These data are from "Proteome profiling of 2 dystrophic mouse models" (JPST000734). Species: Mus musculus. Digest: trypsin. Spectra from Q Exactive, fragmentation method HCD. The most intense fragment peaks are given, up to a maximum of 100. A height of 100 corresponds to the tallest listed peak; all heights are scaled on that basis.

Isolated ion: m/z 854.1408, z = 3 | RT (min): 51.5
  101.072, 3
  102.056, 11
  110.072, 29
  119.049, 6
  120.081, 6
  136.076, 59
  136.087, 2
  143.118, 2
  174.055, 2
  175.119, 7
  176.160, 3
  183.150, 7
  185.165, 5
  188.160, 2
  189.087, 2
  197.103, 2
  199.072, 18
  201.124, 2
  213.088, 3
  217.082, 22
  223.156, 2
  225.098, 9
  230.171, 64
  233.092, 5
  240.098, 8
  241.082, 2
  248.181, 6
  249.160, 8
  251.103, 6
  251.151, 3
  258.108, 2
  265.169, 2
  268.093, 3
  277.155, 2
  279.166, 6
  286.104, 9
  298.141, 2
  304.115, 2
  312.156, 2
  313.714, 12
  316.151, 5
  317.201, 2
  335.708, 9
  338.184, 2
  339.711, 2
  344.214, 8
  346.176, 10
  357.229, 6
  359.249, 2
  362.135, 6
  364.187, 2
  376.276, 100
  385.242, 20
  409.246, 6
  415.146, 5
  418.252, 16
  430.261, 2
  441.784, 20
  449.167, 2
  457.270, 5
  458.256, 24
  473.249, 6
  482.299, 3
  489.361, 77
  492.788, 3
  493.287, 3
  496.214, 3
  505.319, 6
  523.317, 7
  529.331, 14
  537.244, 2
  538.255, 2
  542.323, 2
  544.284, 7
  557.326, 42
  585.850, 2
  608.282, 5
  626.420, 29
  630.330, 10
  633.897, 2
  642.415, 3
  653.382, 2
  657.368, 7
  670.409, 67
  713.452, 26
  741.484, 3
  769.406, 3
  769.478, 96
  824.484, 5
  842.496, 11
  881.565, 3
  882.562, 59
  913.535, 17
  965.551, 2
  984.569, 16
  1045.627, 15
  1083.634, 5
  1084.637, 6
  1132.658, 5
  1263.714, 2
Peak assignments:
ion	m/z
y1	376.276
y2	489.361
y3	626.420
y3^2+	313.714
y4	713.452
y4^2+	357.229
y5	842.496
y6	913.535
y6^2+	457.270
y7	984.569
y7^2+	492.788
y8	1083.634
y8^2+	542.323
b1	344.214
b2	458.256
b3	557.326
b4	670.409
b5	769.478
b6	882.562
b7	1045.627
b8	1132.658
y1-NH3	359.249
y5-H2O	824.484
b4-NH3	653.382
a2	430.261
a3	529.331
a4	642.415
a5	741.484
internal-SE-CO	189.087
internal-SH-CO	197.103
internal-SE-H2O	199.072
internal-SE	217.082
internal-HL-CO	223.156
internal-SH	225.098
internal-YS-H2O	233.092
internal-LY-CO	249.160
internal-YS	251.103
internal-HL	251.151
internal-LY	277.155
internal-SES-H2O	286.104
internal-SEV-H2O	298.141
internal-SES	304.115
internal-SEV	316.151
internal-SHL	338.184
internal-LYS-H2O	346.176
internal-LYS	364.187
imm. E	102.056
imm. H	110.072
imm. Y	136.076
intact tag	230.171
y7^2+ isotope	493.287
y8 isotope	1084.637
Leading candidate: (tmt)-NNVLVLYSESEVAAESHLK(tmt) (99%)
Modifications: a TMT 6/10/11-plex tag on the N-terminus and a TMT 6/10/11-plex tag on K19 | Chemical formula: C108[13C]8H188N26[15N]2O36 | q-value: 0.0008 | Protein match: Protein disulfide-isomerase A5 (Pdia5, Q921X9) | Taxon: Mus musculus | Neutral mass: 2559.401 Da | Order not fixed by the main ion series: E9-E11